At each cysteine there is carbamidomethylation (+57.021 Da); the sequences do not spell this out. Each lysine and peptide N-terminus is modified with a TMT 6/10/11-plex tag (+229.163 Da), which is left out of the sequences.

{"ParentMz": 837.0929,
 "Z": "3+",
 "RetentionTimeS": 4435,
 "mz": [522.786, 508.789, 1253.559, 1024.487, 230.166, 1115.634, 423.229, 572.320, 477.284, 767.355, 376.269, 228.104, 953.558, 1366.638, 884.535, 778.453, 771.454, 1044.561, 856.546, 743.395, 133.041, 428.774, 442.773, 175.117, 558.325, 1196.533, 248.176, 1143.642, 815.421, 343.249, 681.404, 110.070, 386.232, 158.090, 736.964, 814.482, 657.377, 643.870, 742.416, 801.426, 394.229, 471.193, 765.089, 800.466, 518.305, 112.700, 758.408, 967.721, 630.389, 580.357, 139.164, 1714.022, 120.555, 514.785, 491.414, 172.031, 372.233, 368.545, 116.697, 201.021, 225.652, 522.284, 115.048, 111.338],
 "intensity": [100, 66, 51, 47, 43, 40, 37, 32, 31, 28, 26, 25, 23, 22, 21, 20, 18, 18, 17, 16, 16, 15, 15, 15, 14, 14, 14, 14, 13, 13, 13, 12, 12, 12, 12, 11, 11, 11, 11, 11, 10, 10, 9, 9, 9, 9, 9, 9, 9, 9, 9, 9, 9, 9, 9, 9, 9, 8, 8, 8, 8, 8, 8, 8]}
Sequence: RGITNLCVIGGDGSLTGADTFR [high]
Molecular formula: C103[13C]4H178N31[15N]O35S; Explained intensity: 54%; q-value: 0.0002; Source protein: ATP-dependent 6-phosphofructokinase, muscle type (Pfkm, P47857); Residues: 108-129; Taxon: Mus musculus; Order not fixed by the main ion series: R1-N5, G11-D12, G13-S14, T16-D19, T20-F21
Fragment ions:
b7²⁺	522.786
y13	1253.559
y10	1024.487
whole tag	230.166
a8	1115.634
y3	423.229
b8²⁺	572.320
y7	767.355
y14	1366.638
b6	884.535
b5	771.454
b7	1044.561
a6	856.546
b12²⁺	743.395
imm. C(cam)	133.041
b6²⁺	442.773
y1	175.117
y12	1196.533
b8	1143.642
b14²⁺	815.421
b5²⁺	386.232
y1-NH3	158.090
b10²⁺	657.377
int GG	115.048

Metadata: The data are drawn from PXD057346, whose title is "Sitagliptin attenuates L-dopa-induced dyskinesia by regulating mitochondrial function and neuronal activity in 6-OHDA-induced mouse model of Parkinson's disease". The sample was obtained from Mus musculus. The digestion used trypsin. MS2 spectra: HCD, acquired on Orbitrap Exploris 240.